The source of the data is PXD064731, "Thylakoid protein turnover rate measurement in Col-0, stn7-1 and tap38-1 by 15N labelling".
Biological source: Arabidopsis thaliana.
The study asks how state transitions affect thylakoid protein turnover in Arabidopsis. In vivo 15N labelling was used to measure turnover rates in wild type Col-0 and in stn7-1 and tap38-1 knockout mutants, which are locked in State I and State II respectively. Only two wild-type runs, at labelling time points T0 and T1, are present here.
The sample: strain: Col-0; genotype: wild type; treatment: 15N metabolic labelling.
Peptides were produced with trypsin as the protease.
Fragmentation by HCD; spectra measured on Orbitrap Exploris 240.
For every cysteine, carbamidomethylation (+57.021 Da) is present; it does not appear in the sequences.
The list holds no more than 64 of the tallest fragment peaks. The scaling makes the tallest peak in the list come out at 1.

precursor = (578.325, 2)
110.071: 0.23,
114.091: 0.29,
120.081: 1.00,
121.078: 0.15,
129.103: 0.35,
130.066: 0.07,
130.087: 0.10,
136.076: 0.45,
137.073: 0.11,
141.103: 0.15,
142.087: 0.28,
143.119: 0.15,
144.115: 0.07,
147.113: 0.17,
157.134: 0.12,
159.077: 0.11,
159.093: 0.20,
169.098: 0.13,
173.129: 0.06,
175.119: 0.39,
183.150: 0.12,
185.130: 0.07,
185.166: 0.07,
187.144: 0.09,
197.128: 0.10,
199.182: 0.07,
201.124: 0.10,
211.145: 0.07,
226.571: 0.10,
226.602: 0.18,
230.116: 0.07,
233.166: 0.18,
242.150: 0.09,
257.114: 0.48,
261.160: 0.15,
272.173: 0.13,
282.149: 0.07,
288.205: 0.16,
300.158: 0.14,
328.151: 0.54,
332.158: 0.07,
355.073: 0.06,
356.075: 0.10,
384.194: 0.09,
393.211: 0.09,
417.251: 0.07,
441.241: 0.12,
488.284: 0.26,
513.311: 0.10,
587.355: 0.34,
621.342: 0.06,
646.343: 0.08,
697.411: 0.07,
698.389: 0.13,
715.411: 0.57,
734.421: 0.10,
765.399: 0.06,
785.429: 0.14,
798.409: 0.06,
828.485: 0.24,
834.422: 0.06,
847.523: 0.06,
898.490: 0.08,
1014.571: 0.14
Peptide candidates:
1. [+42.0106]-VDAIQVAELR - confident, 99%
Formula: C50H86N14O17; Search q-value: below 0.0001; Species: Arabidopsis thaliana; Order not fixed by the main ion series: none
Fragment ions: y_1 (175.119), y_2 (288.205), y_3 (417.251), y_4 (488.284), y_5 (587.355), y_6 (715.411), y_7 (828.485), y_9 (1014.571), b_1 (142.087), b_2 (257.114), b_3 (328.151), b_4 (441.241), y_6-H2O (697.411), y_6-NH3 (698.389), a_1 (114.091), a_3 (300.158)